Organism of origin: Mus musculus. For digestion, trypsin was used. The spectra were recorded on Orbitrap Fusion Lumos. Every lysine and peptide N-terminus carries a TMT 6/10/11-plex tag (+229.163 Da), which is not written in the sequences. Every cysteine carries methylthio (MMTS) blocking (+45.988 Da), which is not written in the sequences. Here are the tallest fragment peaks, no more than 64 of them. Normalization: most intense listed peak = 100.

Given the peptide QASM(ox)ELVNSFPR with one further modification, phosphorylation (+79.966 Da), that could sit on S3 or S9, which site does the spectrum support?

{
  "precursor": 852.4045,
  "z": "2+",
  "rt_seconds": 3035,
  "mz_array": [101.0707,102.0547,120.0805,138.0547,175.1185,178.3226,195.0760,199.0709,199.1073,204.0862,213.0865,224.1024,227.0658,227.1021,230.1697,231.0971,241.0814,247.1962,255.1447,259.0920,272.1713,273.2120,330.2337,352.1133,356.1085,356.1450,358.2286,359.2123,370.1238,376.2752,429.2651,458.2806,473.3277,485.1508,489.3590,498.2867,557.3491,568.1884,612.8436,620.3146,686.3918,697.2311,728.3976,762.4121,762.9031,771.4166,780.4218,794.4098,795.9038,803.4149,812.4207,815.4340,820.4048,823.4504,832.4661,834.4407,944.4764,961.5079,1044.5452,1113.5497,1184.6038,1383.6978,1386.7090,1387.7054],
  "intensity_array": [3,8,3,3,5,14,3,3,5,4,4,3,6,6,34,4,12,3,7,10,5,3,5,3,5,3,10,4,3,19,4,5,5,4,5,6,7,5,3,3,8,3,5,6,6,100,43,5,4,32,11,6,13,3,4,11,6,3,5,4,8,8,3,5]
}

The location is S3: QAS(ph)M(ox)ELVNSFPR. The signal assigned to y5 at 620.3146, y7 at 832.4661 and y8 at 961.5079 is compatible with S3 and not with S9.

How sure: high
Fragment matches: 230.1697 = intact tag | 803.4149 = p-H3PO4^2 | 820.4048 = p-CH4SO^2 | 358.2286 = b1 | 102.0547 = E immonium | 255.1447 = y2-NH3 | 944.4764 = y8-NH3 | 815.4340 = y7-NH3 | 498.2867 = b3-H3PO4 | 175.1185 = y1 | 330.2337 = a1 | 272.1713 = y2 | 1044.5452 = y9-CH4SO | 429.2651 = b2 | 832.4661 = y7 | 961.5079 = y8 | 120.0805 = F immonium | 101.0707 = Q immonium | 620.3146 = y5